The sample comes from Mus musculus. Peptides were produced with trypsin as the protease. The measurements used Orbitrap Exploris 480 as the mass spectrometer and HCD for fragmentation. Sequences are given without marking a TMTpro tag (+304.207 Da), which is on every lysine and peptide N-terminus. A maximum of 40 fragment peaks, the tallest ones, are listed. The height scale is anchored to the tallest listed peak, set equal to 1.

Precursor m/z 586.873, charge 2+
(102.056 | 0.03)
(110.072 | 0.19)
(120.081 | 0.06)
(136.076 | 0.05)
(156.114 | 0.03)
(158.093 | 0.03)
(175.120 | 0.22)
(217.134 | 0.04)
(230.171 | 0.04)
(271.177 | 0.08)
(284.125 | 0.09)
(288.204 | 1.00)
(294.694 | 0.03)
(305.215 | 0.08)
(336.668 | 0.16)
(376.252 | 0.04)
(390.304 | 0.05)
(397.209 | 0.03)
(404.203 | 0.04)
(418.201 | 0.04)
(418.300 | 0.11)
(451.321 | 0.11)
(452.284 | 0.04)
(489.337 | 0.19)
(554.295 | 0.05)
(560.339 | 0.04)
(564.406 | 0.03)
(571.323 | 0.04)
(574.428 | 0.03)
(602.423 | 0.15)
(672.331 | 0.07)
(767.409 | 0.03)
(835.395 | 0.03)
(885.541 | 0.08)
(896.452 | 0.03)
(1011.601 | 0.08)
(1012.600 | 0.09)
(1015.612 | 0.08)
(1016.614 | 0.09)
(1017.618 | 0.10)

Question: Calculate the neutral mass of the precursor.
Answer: Result 1171.731 Da; calc: (m/z − 1.00728) × 2.

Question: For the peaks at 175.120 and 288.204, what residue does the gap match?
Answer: The residue matching the gap of 113.084 is leucine or isoleucine (L/I), residue mass 113.084.

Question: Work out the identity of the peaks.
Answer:
- y_1 +R, 175.120
- y_2 +I, 288.204
- y_5 +PAD, 571.323
- b_1 +L, 418.300
- b_2 +A, 489.337
- b_3 +L, 602.423
- b_6 +PAD, 885.541
- y_1-NH3, 158.093
- y_2-NH3, 271.177
- y_5-NH3, 554.295
- a_1, 390.304
- a_3, 574.428
- internal PAD, 284.125
- internal LPAD, 397.209
- tag ion, 305.215

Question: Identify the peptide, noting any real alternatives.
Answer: LALPADIR (almost certain, 99%)